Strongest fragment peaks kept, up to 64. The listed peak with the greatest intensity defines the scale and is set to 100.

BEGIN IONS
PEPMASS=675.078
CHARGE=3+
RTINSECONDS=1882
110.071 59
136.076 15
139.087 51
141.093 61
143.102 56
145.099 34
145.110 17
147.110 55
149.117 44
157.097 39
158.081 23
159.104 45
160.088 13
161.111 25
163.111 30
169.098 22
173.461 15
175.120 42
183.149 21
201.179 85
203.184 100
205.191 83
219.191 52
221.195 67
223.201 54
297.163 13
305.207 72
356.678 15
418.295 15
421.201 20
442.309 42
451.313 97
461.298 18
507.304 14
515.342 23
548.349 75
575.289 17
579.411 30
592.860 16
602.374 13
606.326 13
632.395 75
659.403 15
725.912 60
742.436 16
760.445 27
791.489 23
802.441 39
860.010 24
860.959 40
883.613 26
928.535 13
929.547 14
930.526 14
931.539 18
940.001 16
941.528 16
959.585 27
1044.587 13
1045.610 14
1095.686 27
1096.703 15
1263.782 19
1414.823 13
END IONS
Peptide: (+304.21)-PLSGTPAPN(+0.98)K(+304.21)K(+304.21) [very strong]
Modified residues: an iTRAQ 8-plex tag on the N-terminus, deamidation on N9, an iTRAQ 8-plex tag on K10 and an iTRAQ 8-plex tag on K11 | Molecular formula: C70[13C]21H155N22[15N]3O25 | Calculated mass: 2022.2242 Da | Share of listed intensity explained: 22% | Precursor neutral mass: 2022.212 Da
Identified fragments:
451.313 y1
883.613 y2
442.309 y2++
1095.686 y4
548.349 y4++
1263.782 y6
632.395 y6++
515.342 b2
602.374 b3
659.403 b4
760.445 b5
928.535 b7
742.436 b5-H2O
929.547 b7 isotope

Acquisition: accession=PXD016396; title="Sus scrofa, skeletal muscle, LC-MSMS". The sample under study is from Sus scrofa domesticus. Recorded for this sample: run type: fraction series; strain: Duroc x Landrace x Large White crossbred; material: longissimus dorsi skeletal muscle; multiplexed diets: control (1.31% lysine), lysine deficiency (0.83% lysine), lysine rescue, pooled reference; fraction: 14. Protease: trypsin. Fragment spectra were generated by HCD and measured on Orbitrap Fusion.